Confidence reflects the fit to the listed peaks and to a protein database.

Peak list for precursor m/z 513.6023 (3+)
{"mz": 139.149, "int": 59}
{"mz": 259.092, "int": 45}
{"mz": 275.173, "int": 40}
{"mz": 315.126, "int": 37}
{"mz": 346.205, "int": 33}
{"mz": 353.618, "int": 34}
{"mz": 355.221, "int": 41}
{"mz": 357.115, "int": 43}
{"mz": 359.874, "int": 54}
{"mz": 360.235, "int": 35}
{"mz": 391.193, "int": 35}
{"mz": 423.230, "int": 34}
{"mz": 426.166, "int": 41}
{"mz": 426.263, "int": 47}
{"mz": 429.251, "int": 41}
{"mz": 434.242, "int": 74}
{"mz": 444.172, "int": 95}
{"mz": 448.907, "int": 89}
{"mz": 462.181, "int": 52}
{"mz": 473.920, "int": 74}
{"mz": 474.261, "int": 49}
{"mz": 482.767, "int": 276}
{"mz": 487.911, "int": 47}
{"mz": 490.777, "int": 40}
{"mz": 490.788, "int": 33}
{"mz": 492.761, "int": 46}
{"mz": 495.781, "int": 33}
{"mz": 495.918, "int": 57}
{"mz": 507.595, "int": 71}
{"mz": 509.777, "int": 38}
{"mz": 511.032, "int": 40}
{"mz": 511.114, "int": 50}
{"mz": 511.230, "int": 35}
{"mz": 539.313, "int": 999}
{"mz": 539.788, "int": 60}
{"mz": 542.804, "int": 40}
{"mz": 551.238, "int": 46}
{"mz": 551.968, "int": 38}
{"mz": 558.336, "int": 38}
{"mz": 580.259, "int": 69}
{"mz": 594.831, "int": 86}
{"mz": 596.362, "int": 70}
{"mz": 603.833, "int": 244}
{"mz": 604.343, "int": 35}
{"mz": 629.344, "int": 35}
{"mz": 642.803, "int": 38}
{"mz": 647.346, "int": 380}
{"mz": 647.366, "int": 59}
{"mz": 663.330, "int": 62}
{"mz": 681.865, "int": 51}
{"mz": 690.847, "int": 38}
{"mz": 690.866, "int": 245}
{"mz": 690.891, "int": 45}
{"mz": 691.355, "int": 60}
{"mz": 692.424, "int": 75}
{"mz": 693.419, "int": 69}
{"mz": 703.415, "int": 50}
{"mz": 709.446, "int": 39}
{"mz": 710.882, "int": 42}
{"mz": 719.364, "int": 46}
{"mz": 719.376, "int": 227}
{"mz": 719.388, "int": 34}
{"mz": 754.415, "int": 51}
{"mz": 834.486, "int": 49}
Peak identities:
709.446: y6
355.221: y6²⁺
426.263: y8²⁺
490.788: y9²⁺
539.313: y10²⁺
603.833: y11²⁺
647.346: y12²⁺
690.866: y13²⁺
719.376: y14²⁺
462.181: b5
692.424: y6-NH3
834.486: y8-NH3
594.831: y11-H2O²⁺
681.865: y13-H2O²⁺
315.126: b4-H2O
444.172: b5-H2O
507.595: precursor-H2O³⁺
Match: TGSSEPEAAPAPRRL 99%
Backbone bonds with an ion: 8 of 14 | Organism: Mus musculus

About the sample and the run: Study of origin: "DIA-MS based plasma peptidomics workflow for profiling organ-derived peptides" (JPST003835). The sample material stems from Mus musculus. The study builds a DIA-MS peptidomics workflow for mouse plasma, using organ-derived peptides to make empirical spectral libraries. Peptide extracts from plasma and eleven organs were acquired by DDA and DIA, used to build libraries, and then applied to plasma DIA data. Sample details: material: cerebellum; extract: endogenous peptide extract. Sample preparation did not include digestion with a protease. Measured on timsTOF HT.